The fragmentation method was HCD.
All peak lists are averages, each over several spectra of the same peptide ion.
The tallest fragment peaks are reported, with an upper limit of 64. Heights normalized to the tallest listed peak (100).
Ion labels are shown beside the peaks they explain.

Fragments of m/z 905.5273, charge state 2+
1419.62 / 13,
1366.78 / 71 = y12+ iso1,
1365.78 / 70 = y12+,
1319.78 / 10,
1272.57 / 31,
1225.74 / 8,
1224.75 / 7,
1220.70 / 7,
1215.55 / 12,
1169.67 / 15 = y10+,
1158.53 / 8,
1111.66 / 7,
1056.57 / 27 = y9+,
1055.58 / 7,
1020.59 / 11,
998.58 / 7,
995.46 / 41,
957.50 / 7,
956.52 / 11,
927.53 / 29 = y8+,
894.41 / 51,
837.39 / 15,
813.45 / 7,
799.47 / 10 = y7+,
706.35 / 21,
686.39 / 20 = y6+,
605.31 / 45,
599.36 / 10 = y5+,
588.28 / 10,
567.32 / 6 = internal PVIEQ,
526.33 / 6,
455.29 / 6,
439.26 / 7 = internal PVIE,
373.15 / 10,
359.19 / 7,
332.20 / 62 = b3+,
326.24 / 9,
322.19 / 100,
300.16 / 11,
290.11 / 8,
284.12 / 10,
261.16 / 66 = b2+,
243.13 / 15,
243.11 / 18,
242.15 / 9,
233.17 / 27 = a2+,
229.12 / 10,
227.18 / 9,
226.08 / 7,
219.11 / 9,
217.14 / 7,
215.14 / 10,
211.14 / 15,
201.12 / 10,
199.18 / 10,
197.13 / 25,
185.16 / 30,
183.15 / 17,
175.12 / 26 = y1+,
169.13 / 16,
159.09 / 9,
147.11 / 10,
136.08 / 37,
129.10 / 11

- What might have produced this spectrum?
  {"IFALPVIEQISPVLS[Formyl]R": "high, 90%", "IFALPVIEQIS[Formyl]PVLSR": "very low, 5%"}
The fragments leave the site open.

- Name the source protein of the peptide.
  Putative glucose-6-phosphate 1-epimerase (yeaD, P39173), residues 5 to 20.